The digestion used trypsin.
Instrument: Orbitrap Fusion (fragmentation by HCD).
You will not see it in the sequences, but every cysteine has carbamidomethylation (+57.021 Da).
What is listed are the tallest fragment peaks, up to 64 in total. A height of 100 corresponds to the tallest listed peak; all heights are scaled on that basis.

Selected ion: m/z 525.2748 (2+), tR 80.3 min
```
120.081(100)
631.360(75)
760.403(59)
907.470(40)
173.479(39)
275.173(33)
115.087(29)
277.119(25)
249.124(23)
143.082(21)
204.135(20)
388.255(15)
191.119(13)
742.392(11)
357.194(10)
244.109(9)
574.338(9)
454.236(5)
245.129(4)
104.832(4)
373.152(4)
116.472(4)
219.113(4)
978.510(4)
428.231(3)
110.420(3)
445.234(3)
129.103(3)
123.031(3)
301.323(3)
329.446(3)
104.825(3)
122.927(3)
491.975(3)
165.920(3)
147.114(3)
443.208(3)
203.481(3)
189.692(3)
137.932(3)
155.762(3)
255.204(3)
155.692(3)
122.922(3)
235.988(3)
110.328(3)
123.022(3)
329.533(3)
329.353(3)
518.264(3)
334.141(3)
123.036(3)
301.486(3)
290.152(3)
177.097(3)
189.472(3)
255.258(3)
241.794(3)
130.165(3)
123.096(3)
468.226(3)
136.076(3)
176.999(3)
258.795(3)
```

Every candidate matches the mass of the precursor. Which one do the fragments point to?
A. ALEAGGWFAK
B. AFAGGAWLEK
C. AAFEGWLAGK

Final answer: C, AAFEGWLAGK.

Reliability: firm, 99%
Interpreted peaks: 115.087 [a2]; 120.081 [imm(F)]; 129.103 [y1-18]; 143.082 [b2]; 147.114 [y1]; 191.119 [int. AF-28]; 204.135 [y2]; 219.113 [int. AF]; 244.109 [int. GW]; 249.124 [int. FE-28]; 275.173 [y3]; 277.119 [int. FE]; 290.152 [b3]; 334.141 [int. FEG]; 357.194 [int. GWL]; 373.152 [int. EGW]; 388.255 [y4]; 428.231 [int. GWLA]; 445.234 [y8-18(2+)]; 454.236 [y8(2+)]; 574.338 [y5]; 631.360 [y6]; 742.392 [y7-18]; 760.403 [y7]; 907.470 [y8]; 978.510 [y9]